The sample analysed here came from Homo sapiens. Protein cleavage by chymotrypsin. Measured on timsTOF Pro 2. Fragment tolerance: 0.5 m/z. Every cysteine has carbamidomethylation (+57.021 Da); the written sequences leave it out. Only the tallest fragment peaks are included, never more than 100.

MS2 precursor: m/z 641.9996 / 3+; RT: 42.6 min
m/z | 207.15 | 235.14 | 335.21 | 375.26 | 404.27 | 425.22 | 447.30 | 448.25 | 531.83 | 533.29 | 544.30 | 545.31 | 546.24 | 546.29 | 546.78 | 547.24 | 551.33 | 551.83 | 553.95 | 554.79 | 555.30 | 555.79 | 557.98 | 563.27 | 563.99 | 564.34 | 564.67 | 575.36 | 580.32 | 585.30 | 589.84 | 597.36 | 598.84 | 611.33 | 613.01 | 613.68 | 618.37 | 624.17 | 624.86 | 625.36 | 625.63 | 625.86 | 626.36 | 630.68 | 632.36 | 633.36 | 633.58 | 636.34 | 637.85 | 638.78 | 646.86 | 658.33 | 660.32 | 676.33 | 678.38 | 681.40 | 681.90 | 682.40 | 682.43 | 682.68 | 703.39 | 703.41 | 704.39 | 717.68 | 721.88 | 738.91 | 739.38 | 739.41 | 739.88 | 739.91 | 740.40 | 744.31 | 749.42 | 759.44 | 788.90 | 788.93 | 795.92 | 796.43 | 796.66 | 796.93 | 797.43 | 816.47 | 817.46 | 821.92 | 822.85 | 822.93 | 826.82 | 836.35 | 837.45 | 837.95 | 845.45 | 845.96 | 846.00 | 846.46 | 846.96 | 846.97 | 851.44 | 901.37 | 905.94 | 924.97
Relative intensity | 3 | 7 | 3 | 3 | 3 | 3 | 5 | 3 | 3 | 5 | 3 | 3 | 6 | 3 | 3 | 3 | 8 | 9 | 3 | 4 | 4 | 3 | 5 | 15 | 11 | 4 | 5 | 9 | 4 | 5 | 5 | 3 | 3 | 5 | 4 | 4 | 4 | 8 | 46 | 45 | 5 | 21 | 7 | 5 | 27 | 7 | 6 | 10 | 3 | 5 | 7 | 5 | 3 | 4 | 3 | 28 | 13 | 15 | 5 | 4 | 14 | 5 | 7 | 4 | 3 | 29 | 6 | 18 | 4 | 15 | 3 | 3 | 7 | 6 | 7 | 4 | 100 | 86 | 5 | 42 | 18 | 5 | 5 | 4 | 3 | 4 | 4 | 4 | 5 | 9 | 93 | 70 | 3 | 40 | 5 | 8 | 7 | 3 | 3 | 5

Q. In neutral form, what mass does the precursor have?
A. 1922.977 Da, which is the difference m/z − 1.00728 multiplied by 3.

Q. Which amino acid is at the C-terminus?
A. L/I, leucine or isoleucine.

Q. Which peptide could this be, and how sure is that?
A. SFVNDIFERIAGEASRL (confidence 99%)

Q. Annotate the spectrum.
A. b2+ at 235.14 | y3+ at 375.26 | b5+ at 563.27 | y15+++ at 563.99 | y5+ at 575.36 | y11++ at 624.86 | y6+ at 632.36 | y6+ iso1 at 633.36 | parent-H2O+++ at 636.34 | b6+ at 676.33 | y12++ at 681.40 | y7+ at 703.39 | y13++ at 738.91 | y14++ at 795.92 | y8+ at 816.47 | y15++ at 845.45